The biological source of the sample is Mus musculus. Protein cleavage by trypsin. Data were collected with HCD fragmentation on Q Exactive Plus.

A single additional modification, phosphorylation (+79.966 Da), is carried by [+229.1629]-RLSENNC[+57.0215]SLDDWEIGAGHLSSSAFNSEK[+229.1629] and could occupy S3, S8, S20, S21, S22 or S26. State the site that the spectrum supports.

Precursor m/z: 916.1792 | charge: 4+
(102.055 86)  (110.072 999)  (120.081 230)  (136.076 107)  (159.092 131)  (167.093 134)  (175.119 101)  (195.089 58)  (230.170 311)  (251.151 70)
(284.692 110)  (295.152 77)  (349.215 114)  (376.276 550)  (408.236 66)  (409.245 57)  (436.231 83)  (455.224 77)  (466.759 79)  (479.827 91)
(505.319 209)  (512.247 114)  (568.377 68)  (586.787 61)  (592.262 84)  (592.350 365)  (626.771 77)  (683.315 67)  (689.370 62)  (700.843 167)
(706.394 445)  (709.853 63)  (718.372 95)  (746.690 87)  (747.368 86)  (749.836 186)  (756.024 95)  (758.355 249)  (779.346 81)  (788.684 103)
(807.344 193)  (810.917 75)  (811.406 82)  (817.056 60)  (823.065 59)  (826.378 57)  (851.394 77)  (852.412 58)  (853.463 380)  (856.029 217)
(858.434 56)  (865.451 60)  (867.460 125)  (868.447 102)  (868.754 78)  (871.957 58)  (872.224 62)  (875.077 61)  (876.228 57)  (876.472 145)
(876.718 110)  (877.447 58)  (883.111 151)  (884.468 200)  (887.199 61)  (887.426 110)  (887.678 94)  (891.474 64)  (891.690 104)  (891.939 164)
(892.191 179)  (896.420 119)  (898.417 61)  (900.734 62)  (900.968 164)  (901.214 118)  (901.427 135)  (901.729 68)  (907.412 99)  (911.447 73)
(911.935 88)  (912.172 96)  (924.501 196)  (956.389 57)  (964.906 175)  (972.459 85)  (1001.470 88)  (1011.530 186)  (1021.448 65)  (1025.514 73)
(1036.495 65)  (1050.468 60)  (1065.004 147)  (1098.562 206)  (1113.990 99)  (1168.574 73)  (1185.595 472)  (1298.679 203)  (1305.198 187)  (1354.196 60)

The modification is placed on S3, which gives [+229.1629]-RLS[+79.9663]ENNC[+57.0215]SLDDWEIGAGHLSSSAFNSEK[+229.1629]. Fits S3, not S8: b5++ at 455.224, b6++ at 512.247 and b7++ at 592.262. A modification at S3 accounts for b11++ at 807.344, y9 at 1185.595 and y10 at 1298.679, whereas one at S20 does not. Fits S3, not S21: y8 at 1098.562, y9 at 1185.595 and y10 at 1298.679.

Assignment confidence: 99%
Peaks accounted for:
* 102.055 = immonium E
* 110.072 = immonium H
* 120.081 = immonium F
* 159.092 = immonium W
* 167.093 = internal GH-CO
* 195.089 = internal GH
* 230.170 = cleaved tag
* 251.151 = internal HL
* 284.692 = b3-H3PO4++
* 349.215 = b4-H3PO4++
* 376.276 = y1
* 455.224 = b5++
* 505.319 = y2
* 512.247 = b6++
* 568.377 = b3-H3PO4
* 586.787 = b8-H3PO4++
* 592.262 = b7++
* 592.350 = y3
* 626.771 = b8-H2O++
* 683.315 = b9-H2O++
* 689.370 = y4-NH3
* 700.843 = b10-H3PO4++
* 706.394 = y4
* 709.853 = y11-NH3++
* 718.372 = y11++
* 749.836 = b10++
* 758.355 = b11-H3PO4++
* 788.684 = b18+++
* 807.344 = b11++
* 810.917 = y14++
* 826.378 = b19+++
* 851.394 = b12-H3PO4++
* 853.463 = y5
* 867.460 = y15++
* 891.690 = precursor-H3PO4++++
* 891.939 = precursor-H3PO4++++ iso1
* 892.191 = precursor-H3PO4++++ iso2
* 924.501 = y6
* 956.389 = b13-NH3++
* 964.906 = b13++
* 972.459 = b14-H3PO4++
* 1011.530 = y7
* 1021.448 = b14++
* 1036.495 = b16-H3PO4++
* 1065.004 = b17-H3PO4++
* 1098.562 = y8
* 1113.990 = b17++
* 1168.574 = y9-NH3
* 1185.595 = y9
* 1298.679 = y10